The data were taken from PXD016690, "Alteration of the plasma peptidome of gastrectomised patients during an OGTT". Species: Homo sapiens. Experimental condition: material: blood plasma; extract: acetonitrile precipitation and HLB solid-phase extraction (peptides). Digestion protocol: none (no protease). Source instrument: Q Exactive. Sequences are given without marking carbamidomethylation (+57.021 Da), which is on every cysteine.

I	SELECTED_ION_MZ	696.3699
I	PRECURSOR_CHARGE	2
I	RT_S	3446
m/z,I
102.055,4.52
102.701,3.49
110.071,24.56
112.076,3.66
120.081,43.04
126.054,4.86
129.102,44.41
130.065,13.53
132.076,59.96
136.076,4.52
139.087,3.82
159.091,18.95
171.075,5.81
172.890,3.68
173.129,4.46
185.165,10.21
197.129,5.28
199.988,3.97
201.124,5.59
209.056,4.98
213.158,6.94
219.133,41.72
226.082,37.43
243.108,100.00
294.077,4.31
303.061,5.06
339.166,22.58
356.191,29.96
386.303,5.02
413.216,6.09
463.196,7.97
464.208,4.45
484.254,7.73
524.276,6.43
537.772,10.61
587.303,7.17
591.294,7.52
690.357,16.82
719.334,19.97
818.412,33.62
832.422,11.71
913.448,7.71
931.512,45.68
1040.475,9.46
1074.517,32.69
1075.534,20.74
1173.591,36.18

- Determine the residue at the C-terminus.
  Serine, i.e. S.

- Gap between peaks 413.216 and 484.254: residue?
  Gap: 71.038 | Match: alanine (A) | Residue mass: 71.037

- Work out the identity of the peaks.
  immonium E (102.055); immonium F (120.081); immonium W (159.091); int(VI-CO) (185.165); y2-H2O (201.124); int(VI) (213.158); y2 (219.133); b2-NH3 (226.082); b2 (243.108); b3-NH3 (339.166); b3 (356.191); b4 (413.216); int(FWE) (463.196); b5 (484.254); b9(2+) (537.772); b10(2+) (587.303); int(KFWE) (591.294); b9 (1074.517); b10 (1173.591)

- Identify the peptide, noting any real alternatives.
  NQIGAKFWEVIS
Estimated probability: 99%

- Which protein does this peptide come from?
  Tubulin beta-3 chain (TUBB3, Q13509), residues 14 to 25 (not unique: other genes encoding it, 7).